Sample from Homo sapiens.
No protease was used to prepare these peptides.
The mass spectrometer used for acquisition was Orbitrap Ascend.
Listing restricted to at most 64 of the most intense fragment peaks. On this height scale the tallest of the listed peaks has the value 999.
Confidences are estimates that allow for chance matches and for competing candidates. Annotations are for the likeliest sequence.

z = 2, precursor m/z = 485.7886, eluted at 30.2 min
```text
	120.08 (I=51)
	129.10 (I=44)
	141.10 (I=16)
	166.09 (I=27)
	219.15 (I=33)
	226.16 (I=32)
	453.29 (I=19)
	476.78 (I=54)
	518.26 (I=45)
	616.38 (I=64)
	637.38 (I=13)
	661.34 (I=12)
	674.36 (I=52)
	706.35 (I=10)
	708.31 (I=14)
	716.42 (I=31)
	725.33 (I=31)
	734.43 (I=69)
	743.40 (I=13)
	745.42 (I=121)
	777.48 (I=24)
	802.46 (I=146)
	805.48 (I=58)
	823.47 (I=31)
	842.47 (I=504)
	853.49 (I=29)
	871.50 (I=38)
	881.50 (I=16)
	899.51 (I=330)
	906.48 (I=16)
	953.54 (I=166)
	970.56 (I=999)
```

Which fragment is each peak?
{"842.47": "y8", "745.42": "y7", "616.38": "y6", "476.78": "p-H2O^2+", "226.16": "b2", "853.49": "b8"}

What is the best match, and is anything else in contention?
KPEGTRIAV
Confidence: good, 95%
Probable co-eluting peptide: APKRPPSAF, 2+, precursor 485.78. Ions: y1 166.09, b4 453.29, y5 518.26, y6 674.36, b7 734.43, y7 802.46, y8 899.51